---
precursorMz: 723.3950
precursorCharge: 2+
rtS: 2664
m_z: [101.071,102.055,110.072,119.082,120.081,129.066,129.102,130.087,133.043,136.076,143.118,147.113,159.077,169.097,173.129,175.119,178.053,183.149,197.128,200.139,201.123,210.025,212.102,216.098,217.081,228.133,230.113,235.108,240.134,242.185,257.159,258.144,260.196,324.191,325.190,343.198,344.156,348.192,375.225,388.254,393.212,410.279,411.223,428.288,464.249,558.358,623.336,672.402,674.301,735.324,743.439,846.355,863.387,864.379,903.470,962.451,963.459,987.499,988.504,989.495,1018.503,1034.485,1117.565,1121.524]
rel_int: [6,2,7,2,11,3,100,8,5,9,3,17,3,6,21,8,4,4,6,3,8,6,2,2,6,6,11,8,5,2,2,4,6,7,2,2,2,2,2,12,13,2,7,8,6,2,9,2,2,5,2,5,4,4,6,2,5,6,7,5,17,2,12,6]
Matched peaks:
147.11: y1 +K
260.20: y2 +L
388.25: y4 +GA
558.36: y6 +GI
672.40: y7 +N
743.44: y8 +A
903.47: y9 +C(cam)
1018.50: y10 +D
1117.57: y11 +V
623.34: y12++ +K
201.12: b2 +SL
428.29: b4 +KV
129.10: y1-H2O
130.09: y1-NH3
242.19: y2-H2O
410.28: b4-H2O
173.13: a2
228.13: internal GIG
343.20: internal KVD
133.04: imm. C(cam)
Best match: SLKVDC(cam)ANGIGALK 99%
Mods: carbamidomethylation on C6; Elemental formula: C61H108N18O20S; Explained intensity: 53%

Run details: The specimen is from Homo sapiens. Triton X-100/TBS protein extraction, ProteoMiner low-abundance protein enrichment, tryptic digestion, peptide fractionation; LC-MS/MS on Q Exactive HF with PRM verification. For digestion, trypsin was used. Fragmentation method: HCD.